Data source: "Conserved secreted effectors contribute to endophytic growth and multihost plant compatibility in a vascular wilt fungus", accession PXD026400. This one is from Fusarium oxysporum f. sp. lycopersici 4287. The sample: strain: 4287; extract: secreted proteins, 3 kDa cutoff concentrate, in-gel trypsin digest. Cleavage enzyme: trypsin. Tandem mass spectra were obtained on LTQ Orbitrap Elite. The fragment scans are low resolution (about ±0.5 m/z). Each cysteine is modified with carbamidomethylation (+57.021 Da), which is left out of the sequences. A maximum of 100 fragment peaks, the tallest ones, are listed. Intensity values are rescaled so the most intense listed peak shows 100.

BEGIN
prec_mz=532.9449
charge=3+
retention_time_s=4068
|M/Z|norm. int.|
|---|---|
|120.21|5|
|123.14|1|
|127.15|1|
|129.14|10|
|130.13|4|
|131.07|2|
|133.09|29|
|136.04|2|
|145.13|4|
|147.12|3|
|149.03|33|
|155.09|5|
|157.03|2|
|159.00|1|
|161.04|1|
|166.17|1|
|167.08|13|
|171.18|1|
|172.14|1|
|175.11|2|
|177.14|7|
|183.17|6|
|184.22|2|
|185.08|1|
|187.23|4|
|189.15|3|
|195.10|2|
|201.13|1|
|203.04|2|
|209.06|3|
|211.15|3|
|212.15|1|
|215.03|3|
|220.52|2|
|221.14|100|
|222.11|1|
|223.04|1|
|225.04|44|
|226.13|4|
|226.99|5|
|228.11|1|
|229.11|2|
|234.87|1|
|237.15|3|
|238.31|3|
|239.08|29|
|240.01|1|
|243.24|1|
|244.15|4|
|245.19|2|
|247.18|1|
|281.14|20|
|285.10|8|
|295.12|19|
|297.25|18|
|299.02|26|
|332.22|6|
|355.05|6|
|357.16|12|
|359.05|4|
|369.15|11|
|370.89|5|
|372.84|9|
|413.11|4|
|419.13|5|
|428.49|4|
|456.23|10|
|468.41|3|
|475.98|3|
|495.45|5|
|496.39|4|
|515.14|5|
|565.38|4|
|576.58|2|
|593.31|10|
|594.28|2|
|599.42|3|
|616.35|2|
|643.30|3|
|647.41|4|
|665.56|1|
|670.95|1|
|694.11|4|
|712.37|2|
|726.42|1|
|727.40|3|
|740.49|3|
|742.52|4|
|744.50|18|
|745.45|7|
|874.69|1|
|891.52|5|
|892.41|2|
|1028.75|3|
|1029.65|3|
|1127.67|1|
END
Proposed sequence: IPGMAVHFPLSDANK
Est. probability: 90%
Calculated mass: 1595.8130 Da | Share of listed intensity explained: 17% | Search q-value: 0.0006 | From protein: Malate dehydrogenase (FOXG_04260, A0A0J9UNL5) | Protein's organism: Fusarium oxysporum
Peak identities: 120.21 is imm. F | 129.14 is y1-H2O | 147.12 is y1 | 167.08 is y3^2+ | 183.17 is a2 | 211.15 is b2 | 244.15 is y2-NH3 | 332.22 is y3 | 372.84 is y7^2+ | 475.98 is b9^2+ | 647.41 is y6 | 694.11 is y13^2+ | 742.52 is y14^2+ | 744.50 is y7 | 745.45 is y7 isotope | 891.52 is y8 | 892.41 is y8 isotope | 1028.75 is y9